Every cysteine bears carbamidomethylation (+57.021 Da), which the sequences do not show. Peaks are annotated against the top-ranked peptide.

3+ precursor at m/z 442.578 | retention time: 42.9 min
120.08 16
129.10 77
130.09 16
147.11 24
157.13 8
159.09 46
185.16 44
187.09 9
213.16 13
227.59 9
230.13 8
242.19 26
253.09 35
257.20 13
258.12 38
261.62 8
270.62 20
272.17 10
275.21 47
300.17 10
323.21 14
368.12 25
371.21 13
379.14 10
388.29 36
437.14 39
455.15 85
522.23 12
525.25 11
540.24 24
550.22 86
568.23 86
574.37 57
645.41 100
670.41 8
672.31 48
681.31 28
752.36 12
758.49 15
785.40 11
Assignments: 645.41 is y5, 568.23 is b5, 550.22 is b5-H2O, 455.15 is b4, 129.10 is y1-H2O, 574.37 is y4, 275.21 is y2, 159.09 is immonium W, 437.14 is b4-H2O, 258.12 is int(AW), 388.29 is y3, 253.09 is b2, 681.31 is b6, 242.19 is int(LK), 368.12 is b3, 147.11 is y1, 540.24 is a5, 130.09 is y1-NH3, 758.49 is y6, 323.21 is y5++, 371.21 is int(IAW), 257.20 is y2-H2O, 752.36 is b7, 300.17 is int(WL), 230.13 is int(AW-CO)
Proposed sequence: DHDSIIAWLKK, 0.99
Formula: C61H96N16O17; Calculated mass: 1324.7139 Da; Intensity explained: 80%; Bonds covered: 9 of 10; Protein's organism: Caenorhabditis elegans

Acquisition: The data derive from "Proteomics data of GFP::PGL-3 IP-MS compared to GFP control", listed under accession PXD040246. Sampled organism(s): Caenorhabditis elegans. The sample was digested using trypsin. Tandem mass spectra were obtained on Orbitrap Exploris 480 by means of HCD fragmentation.